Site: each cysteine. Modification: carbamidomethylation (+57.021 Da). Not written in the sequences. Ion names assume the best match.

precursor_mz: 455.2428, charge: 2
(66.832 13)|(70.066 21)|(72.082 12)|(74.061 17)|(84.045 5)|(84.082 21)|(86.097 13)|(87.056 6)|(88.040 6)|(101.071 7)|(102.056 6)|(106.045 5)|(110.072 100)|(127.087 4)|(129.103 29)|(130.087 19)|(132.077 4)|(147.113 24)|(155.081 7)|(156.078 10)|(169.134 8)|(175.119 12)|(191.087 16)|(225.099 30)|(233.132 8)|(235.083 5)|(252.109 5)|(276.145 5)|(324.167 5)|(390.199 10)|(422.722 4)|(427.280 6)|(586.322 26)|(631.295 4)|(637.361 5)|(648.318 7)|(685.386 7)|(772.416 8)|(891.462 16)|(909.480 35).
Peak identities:
110.072 → immonium H
909.480 → precursor
225.099 → b2
129.103 → y1-H2O
586.322 → y6
147.113 → y1
84.082 → immonium K-NH3
70.066 → immonium P
130.087 → y1-NH3
72.082 → immonium V
390.199 → y4
772.416 → y8
685.386 → y7
102.056 → immonium E
324.167 → b3
84.045 → immonium E-H2O
Peptide: HSVPVGGEK, 99%
Error: -0.6 ppm
Share of listed intensity explained: 65%
Cleavages seen: 5 of 8
Protein match: Formate-dependent nitrite reductase complex subunit NrfF (SRIMR7_20660, A0ABY3Z4T0)
Species: Streptomyces rimosus
Neutral mass: 908.471 Da

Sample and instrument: Species sampled: Streptomyces rimosus subsp. rimosus. Digestion of the proteins employed trypsin. Data were collected on Q Exactive HF. Charge deconvolution was applied to those fragments whose charge was readable.